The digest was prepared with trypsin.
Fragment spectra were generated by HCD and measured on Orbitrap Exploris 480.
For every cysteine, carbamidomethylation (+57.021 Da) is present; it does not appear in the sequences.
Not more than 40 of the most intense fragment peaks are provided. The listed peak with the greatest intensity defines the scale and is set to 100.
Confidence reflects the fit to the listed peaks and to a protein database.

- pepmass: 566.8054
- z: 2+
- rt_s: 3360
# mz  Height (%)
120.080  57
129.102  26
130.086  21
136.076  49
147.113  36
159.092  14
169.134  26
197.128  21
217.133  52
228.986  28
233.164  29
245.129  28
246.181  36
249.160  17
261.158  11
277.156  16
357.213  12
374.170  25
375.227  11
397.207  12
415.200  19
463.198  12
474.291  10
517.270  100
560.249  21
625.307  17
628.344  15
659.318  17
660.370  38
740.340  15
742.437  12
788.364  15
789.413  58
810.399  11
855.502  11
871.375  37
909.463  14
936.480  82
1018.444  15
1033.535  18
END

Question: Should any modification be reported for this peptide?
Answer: Negative.

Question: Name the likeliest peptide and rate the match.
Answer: VPFEWVEVK, firm

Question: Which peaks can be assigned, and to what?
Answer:
y(1): 147.113
y(2): 246.181
y(3): 375.227
y(4): 474.291
y(5): 660.370
y(6): 789.413
y(7): 936.480
y(8): 1033.535
y(8)^2+: 517.270
b(2): 197.128
b(5): 659.318
y(1)-18: 129.102
y(1)-17: 130.086
y(3)-18: 357.213
a(2): 169.134
internal PF-28: 217.133
internal PF: 245.129
internal PFE: 374.170
internal EWV: 415.200
internal FEW: 463.198
internal PFEW: 560.249
internal PFEWVE: 788.364
Imm-F: 120.080
Imm-W: 159.092

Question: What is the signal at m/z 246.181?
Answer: Peak m/z 246.181 -> y(2): the last 2 residues (VK), charge 1+.

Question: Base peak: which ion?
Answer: The signal at m/z 517.270 corresponds to y(8)^2+, namely the last 8 residues (PFEWVEVK), charge 2+.